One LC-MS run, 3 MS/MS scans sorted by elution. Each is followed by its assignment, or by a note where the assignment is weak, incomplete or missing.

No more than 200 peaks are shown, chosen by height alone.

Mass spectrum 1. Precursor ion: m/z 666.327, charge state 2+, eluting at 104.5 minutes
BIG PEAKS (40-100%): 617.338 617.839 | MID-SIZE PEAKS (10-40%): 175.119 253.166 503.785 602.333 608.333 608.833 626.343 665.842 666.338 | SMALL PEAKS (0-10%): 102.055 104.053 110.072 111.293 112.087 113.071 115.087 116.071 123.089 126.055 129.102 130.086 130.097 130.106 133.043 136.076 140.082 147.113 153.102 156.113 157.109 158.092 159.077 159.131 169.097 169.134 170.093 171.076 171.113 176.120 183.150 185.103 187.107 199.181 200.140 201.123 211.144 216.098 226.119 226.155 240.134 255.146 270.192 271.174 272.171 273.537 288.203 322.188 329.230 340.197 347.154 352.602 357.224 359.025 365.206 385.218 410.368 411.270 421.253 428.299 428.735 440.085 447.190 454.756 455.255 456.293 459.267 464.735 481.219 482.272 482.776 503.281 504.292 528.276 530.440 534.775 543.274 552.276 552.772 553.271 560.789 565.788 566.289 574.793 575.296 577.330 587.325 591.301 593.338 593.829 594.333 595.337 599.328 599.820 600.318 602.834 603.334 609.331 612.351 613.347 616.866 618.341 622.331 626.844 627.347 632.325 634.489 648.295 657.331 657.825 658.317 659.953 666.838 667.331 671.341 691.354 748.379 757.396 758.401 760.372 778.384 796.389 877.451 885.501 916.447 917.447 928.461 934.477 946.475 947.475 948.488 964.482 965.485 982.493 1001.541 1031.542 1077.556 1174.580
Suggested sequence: LRSVSS(+79.97)YGNIR
Conf.: 0.80
Other contenders: LRSVS(+79.97)SYGNIR 0.20
The peaks do not settle the modification site.
Neutral mass: 1330.639 Da
Assigned peaks (best match): 112.087 = Imm-R-17; 136.076 = Imm-Y; 157.109 = y1-18; 158.092 = y1-17; 169.097 = int(SV-18); 175.119 = y1; 187.107 = int(SV); 253.166 = b2-17; 270.192 = b2; 271.174 = y2-17; 288.203 = y2; 329.230 = a3; 340.197 = b3-17; 347.154 = b6-17^2+; 357.224 = b3; 385.218 = y3-17; 428.299 = a4; 456.293 = b4; 459.267 = y4; 612.351 = b6-98; 617.338 = p-98^2+; 617.839 = p-98^2+ isotope; 618.341 = p-98^2+ 2nd isotope; 622.331 = y5; 691.354 = y6-98; 778.384 = y7-98; 877.451 = y8-98; 946.475 = b9-98; 947.475 = b9-98 isotope; 964.482 = y9-98; 965.485 = y9-98 isotope

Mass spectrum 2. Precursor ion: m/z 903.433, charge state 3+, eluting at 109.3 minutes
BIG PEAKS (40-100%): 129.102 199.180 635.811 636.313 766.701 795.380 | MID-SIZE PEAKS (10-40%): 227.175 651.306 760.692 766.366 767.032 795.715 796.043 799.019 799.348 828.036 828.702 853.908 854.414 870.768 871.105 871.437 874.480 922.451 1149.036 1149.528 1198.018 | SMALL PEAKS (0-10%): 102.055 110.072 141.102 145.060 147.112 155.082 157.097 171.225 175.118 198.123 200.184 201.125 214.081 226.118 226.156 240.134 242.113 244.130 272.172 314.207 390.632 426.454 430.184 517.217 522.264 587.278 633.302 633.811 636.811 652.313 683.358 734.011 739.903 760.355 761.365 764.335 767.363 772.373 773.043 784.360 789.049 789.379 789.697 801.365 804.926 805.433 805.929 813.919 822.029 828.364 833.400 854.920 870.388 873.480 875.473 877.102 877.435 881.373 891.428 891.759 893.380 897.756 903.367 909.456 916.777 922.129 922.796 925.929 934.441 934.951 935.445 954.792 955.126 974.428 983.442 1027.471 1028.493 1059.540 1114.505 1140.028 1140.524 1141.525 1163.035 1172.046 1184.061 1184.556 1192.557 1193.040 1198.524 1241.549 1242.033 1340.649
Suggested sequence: IISPGSSTPSSTRS(+79.97)PPPGRDESYPR
Conf.: 0.70
Other contenders: IISPGSSTPS(+79.97)STRSPPPGRDESYPR 0.10; IISPGSSTPSS(+79.97)TRSPPPGRDESYPR 0.05
The peaks do not settle the modification site.
Neutral mass: 2707.277 Da
Assigned peaks (best match): 102.055 = Imm-E; 175.118 = y1; 199.180 = a2; 200.184 = a2 isotope; 227.175 = b2; 242.113 = int(SPG); 272.172 = y2; 314.207 = b3; 522.264 = y4; 587.278 = y10^2+; 633.302 = y5-18; 635.811 = y11^2+; 636.313 = y11^2+ isotope; 636.811 = y11^2+ 2nd isotope; 651.306 = y5; 652.313 = y5 isotope; 828.036 = y23^3+; 828.364 = y23^3+ isotope; 828.702 = y23^3+ 2nd isotope; 870.768 = p-98^3+; 871.105 = p-98^3+ isotope; 871.437 = p-98^3+ 2nd isotope; 897.756 = p-17^3+; 909.456 = b10-18; 974.428 = y17-18^2+; 983.442 = y17^2+; 1028.493 = y19-98^2+; 1149.036 = y22-98^2+; 1149.528 = y22-98^2+ isotope; 1192.557 = y23-98^2+; 1241.549 = y23^2+

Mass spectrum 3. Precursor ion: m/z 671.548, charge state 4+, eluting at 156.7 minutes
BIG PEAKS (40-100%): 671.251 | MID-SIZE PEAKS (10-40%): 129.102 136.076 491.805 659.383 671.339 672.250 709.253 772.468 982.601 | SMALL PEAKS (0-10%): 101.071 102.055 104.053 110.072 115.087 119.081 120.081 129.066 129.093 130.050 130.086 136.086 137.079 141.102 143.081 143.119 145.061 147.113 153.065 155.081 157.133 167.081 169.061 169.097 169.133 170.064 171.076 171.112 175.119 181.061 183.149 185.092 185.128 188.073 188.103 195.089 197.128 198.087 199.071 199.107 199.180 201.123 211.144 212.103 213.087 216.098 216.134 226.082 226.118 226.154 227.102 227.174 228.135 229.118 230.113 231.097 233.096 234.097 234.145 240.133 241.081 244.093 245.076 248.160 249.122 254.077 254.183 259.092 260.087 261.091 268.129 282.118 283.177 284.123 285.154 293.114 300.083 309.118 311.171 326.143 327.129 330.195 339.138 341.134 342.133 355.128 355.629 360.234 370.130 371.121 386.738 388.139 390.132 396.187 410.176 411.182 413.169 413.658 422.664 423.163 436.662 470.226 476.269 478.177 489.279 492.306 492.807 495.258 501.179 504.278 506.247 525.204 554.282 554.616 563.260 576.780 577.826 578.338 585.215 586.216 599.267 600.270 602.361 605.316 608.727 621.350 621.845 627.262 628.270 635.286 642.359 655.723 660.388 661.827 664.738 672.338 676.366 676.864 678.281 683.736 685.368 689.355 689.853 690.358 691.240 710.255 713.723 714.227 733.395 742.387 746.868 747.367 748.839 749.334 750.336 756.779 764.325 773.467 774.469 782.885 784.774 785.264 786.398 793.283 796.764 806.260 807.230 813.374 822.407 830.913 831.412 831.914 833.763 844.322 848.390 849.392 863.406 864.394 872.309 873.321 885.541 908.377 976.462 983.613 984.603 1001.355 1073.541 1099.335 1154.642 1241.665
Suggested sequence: HGSGADS(+79.97)DYENTQSGDPLLGLEGKR
Conf.: 0.98
Other contenders: -
Cleavages seen: 18 of 24 | Neutral mass: 2682.163 Da | Order not shown by the fragments: H1-G2, S7-D8, Y9-E10, N11-T12, G15-D16, G23-K24
Assigned peaks: 101.071 = Imm-Q; 102.055 = Imm-E; 110.072 = Imm-H; 129.066 = int(GA); 136.076 = Imm-Y; 137.079 = Imm-Y isotope; 143.119 = int(LG-28); 145.061 = int(GS); 171.112 = int(LG); 175.119 = y1; 183.149 = int(PL-28); 185.092 = int(DP-28); 188.103 = int(NT-28); 195.089 = b2; 198.087 = int(NT-18); 199.180 = int(LL-28); 211.144 = int(PL); 212.103 = int(TQ-18); 213.087 = int(DP); 216.098 = int(NT); 226.082 = int(EN-18); 227.174 = int(LL); 230.113 = int(TQ); 244.093 = int(EN); 260.087 = int(SGD); 282.118 = b3; 293.114 = int(YE); 330.195 = y6^2+; 339.138 = b4; 355.128 = b8-98^2+; 355.629 = b8-98^2+ isotope; 360.234 = y3; 386.738 = y7^2+; 410.176 = b5; 411.182 = b5 isotope; 436.662 = b9-98^2+; 489.279 = y4; 491.805 = y9^2+; 492.306 = y9^2+ isotope; 492.807 = y9^2+ 2nd isotope; 501.179 = b10-98^2+; 525.204 = b6; 577.826 = y11^2+; 602.361 = y5; 608.727 = b12-98^2+; 621.350 = y12^2+; 642.359 = y6-17; 659.383 = y6; 660.388 = y6 isotope; 676.366 = y13-18^2+; 676.864 = y13-17^2+; 685.368 = y13^2+; 709.253 = b8-98; 710.255 = b8-98 isotope; 772.468 = y7; 773.467 = y7 isotope; 774.469 = y7 2nd isotope; 784.774 = b15-18^2+; 785.264 = b15-17^2+; 807.230 = b8; 872.309 = b9-98; 885.541 = y8; 982.601 = y9; 983.613 = y9 isotope; 1001.355 = b10-98; 1099.335 = b10; 1154.642 = y11

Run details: Origin (species): Homo sapiens. Conditions of this sample: health: multiple myeloma; strain: AMO-1; extract: phosphopeptide enrichment (Fe3+-IMAC). The peptides come from proteins digested with trypsin. Spectra from Q Exactive Plus, fragmentation method HCD.